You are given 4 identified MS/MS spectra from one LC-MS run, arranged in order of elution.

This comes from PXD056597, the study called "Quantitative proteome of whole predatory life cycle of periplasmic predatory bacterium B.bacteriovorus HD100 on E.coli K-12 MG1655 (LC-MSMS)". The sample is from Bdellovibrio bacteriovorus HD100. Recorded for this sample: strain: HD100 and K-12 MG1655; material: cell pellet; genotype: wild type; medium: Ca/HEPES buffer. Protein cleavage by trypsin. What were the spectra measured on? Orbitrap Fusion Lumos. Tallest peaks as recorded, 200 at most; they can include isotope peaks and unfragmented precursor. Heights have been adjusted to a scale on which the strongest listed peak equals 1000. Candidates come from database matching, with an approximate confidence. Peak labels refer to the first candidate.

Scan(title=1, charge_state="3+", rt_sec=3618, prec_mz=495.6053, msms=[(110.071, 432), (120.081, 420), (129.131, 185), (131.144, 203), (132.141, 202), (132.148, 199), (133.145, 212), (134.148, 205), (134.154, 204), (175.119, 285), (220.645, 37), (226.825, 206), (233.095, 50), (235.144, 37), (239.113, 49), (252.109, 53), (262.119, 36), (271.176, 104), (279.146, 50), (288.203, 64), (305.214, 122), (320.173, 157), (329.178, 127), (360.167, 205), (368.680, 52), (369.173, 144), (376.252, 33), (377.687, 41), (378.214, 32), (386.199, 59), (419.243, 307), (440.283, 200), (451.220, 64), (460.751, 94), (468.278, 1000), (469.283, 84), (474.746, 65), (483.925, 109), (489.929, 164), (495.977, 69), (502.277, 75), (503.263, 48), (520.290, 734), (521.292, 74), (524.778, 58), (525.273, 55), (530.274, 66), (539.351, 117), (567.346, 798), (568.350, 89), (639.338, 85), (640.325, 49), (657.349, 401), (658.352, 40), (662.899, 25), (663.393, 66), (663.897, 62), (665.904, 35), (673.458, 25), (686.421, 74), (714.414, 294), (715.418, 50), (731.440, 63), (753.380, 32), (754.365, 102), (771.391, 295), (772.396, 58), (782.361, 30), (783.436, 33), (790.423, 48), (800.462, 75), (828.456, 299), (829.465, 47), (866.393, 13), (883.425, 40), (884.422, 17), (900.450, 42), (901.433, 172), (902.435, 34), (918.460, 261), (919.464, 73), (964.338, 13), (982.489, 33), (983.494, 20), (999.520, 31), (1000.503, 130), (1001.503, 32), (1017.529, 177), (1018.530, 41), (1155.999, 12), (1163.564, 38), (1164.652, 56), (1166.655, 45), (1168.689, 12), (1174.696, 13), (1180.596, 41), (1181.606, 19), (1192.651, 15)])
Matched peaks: [(175.119, "y1"), (288.203, "y2"), (419.243, "y3"), (520.290, "y4"), (657.349, "y5"), (329.178, "y5(2+)"), (771.391, "y6"), (386.199, "y6(2+)"), (918.460, "y7"), (1017.529, "y8"), (468.278, "b1"), (567.346, "b2"), (714.414, "b3"), (828.456, "b4"), (271.176, "y2-NH3"), (502.277, "y4-H2O"), (503.263, "y4-NH3"), (639.338, "y5-H2O"), (640.325, "y5-NH3"), (320.173, "y5-H2O(2+)"), (753.380, "y6-H2O"), (754.365, "y6-NH3"), (377.687, "y6-NH3(2+)"), (900.450, "y7-H2O"), (901.433, "y7-NH3"), (451.220, "y7-NH3(2+)"), (999.520, "y8-H2O"), (1000.503, "y8-NH3"), (474.746, "b5-NH3(2+)"), (524.778, "b6-H2O(2+)"), (525.273, "b6-NH3(2+)"), (440.283, "a1"), (539.351, "a2"), (686.421, "a3"), (800.462, "a4"), (489.929, "precursor-NH3(3+)"), (233.095, "int. TM"), (239.113, "int. HT"), (252.109, "int. NH"), (262.119, "int. FN"), (110.071, "imm H"), (120.081, "imm F"), (305.214, "whole tag"), (129.131, "reporter ion"), (131.144, "reporter ion"), (132.141, "reporter ion"), (132.148, "reporter ion"), (133.145, "reporter ion"), (134.148, "reporter ion"), (134.154, "reporter ion"), (469.283, "b1 M+1"), (521.292, "y4 M+1"), (568.350, "b2 M+1"), (658.352, "y5 M+1"), (715.418, "b3 M+1"), (772.396, "y6 M+1"), (829.465, "b4 M+1"), (902.435, "y7-NH3 M+1"), (919.464, "y7 M+1"), (1001.503, "y8-NH3 M+1"), (1018.530, "y8 M+1")]
Top candidate: [TMTpro]-YVFNHTMLR
Match confidence: 0.99
Competing matches: none
Theoretical neutral mass: 1483.7930 Da | Precursor mass error: +0.7 ppm | Taxon: Bdellovibrio bacteriovorus

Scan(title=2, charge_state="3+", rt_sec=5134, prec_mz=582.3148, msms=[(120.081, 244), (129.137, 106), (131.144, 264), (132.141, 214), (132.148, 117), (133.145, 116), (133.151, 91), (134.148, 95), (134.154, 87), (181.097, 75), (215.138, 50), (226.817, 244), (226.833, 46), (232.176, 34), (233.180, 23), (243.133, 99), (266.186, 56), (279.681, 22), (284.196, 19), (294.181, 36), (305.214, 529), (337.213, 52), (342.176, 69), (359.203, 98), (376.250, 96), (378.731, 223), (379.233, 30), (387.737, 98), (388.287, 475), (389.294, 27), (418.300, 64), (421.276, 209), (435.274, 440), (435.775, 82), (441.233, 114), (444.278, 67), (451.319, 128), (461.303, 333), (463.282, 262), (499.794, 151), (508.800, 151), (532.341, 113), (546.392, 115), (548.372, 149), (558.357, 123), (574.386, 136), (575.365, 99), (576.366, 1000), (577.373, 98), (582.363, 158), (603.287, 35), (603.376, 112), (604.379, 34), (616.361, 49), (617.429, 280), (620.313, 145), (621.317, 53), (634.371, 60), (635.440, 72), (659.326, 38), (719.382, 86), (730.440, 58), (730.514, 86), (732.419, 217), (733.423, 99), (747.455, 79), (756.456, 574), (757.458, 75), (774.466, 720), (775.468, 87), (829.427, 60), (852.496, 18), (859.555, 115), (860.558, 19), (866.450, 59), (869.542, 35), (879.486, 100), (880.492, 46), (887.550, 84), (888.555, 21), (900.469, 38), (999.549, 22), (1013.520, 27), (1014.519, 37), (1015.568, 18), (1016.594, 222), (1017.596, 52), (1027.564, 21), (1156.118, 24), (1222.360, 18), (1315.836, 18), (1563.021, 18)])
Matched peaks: [(359.203, "y3"), (620.313, "y5"), (719.382, "y6"), (866.450, "y7"), (1013.520, "y8"), (418.300, "b1"), (532.341, "b2"), (603.376, "b3"), (732.419, "b4"), (879.486, "b5"), (342.176, "y3-NH3"), (603.287, "y5-NH3"), (120.081, "imm F"), (305.214, "whole tag"), (129.137, "reporter ion"), (131.144, "reporter ion"), (132.141, "reporter ion"), (132.148, "reporter ion"), (133.145, "reporter ion"), (133.151, "reporter ion"), (134.148, "reporter ion"), (134.154, "reporter ion"), (604.379, "b3 M+1"), (621.317, "y5 M+1"), (733.423, "b4 M+1"), (880.492, "b5 M+1")]
Top candidate: [TMTpro]-INAEFFVNFPSR
Match confidence: 0.90
Competing matches: none
Theoretical neutral mass: 1743.9269 Da | Precursor mass error: -2.5 ppm | Taxon: Bdellovibrio bacteriovorus

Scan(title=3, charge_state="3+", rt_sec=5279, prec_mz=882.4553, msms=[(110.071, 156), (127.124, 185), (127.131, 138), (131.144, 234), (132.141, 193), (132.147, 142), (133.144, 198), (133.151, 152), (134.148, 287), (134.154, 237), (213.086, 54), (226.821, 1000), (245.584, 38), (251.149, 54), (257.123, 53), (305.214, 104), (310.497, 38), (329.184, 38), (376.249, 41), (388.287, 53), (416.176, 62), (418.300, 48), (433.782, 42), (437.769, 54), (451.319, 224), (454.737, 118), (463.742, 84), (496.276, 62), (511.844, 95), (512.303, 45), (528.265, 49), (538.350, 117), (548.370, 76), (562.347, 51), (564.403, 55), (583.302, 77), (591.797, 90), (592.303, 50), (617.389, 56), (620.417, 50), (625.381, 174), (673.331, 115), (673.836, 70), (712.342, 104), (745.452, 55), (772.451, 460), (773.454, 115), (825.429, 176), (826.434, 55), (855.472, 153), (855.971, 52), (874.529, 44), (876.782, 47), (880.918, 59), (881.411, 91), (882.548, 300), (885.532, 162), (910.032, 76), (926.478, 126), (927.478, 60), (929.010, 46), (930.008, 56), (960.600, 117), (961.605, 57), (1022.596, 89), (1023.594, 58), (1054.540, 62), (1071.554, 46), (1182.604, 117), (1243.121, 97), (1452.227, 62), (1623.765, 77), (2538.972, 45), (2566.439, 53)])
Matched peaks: [(451.319, "y1"), (538.350, "y2"), (625.381, "y3"), (772.451, "y4"), (885.532, "y5"), (1022.596, "y6"), (583.302, "b2"), (712.342, "b3"), (825.429, "b4"), (926.478, "b5"), (1054.540, "b6"), (1182.604, "b7"), (1623.765, "b10"), (876.782, "precursor-NH3(3+)"), (416.176, "int. FMH"), (110.071, "imm H"), (305.214, "whole tag"), (127.124, "reporter ion"), (127.131, "reporter ion"), (131.144, "reporter ion"), (132.141, "reporter ion"), (132.147, "reporter ion"), (133.144, "reporter ion"), (133.151, "reporter ion"), (134.148, "reporter ion"), (134.154, "reporter ion"), (773.454, "y4 M+1"), (826.434, "b4 M+1"), (927.478, "b5 M+1"), (1023.594, "y6 M+1")]
Top candidate: [TMTpro]-YDELTQQYFMHIFSSK[TMTpro]
Match confidence: 0.99
Competing matches: none
Theoretical neutral mass: 2644.3493 Da | Precursor mass error: -2.0 ppm | Taxon: Bdellovibrio bacteriovorus

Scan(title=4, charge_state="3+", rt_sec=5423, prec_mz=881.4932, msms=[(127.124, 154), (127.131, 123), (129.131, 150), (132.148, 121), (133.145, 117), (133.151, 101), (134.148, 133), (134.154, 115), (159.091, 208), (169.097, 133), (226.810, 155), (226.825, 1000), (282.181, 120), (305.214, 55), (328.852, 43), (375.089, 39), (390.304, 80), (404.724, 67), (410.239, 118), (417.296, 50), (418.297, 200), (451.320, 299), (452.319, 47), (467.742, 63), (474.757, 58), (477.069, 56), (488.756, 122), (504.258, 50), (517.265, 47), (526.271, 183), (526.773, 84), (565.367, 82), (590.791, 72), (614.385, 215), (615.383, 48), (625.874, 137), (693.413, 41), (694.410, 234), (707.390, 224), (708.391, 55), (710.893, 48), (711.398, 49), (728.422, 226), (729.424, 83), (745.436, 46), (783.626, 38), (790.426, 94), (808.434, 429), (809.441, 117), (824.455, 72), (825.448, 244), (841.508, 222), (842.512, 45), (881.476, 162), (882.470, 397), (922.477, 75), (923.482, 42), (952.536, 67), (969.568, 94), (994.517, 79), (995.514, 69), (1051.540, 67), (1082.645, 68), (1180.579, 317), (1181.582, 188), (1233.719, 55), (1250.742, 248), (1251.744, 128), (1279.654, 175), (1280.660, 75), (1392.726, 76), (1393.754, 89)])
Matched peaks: [(451.320, "y1"), (614.385, "y2"), (728.422, "y3"), (841.508, "y4"), (969.568, "y5"), (1082.645, "y6"), (1250.742, "y8"), (625.874, "y8(2+)"), (707.390, "b4"), (808.434, "b5"), (994.517, "b6"), (1051.540, "b7"), (1180.579, "b8"), (1279.654, "b9"), (1392.726, "b10"), (711.398, "y3-NH3"), (952.536, "y5-NH3"), (1233.719, "y8-NH3"), (790.426, "b5-H2O"), (169.097, "int. PA"), (282.181, "int. LPA"), (410.239, "int. PALQ"), (159.091, "imm W"), (305.214, "whole tag"), (127.124, "reporter ion"), (127.131, "reporter ion"), (129.131, "reporter ion"), (132.148, "reporter ion"), (133.145, "reporter ion"), (133.151, "reporter ion"), (134.148, "reporter ion"), (134.154, "reporter ion"), (452.319, "y1 M+1"), (615.383, "y2 M+1"), (708.391, "b4 M+1"), (729.424, "y3 M+1"), (809.441, "b5 M+1"), (842.512, "y4 M+1"), (995.514, "b6 M+1"), (1181.582, "b8 M+1"), (1251.744, "y8 M+1"), (1280.660, "b9 M+1")]
Top candidate: [TMTpro]-SSLDTWGEVLPALQLNYK[TMTpro]
Match confidence: 0.99
Competing matches: none
Theoretical neutral mass: 2641.4612 Da | Precursor mass error: -1.3 ppm | Taxon: Bdellovibrio bacteriovorus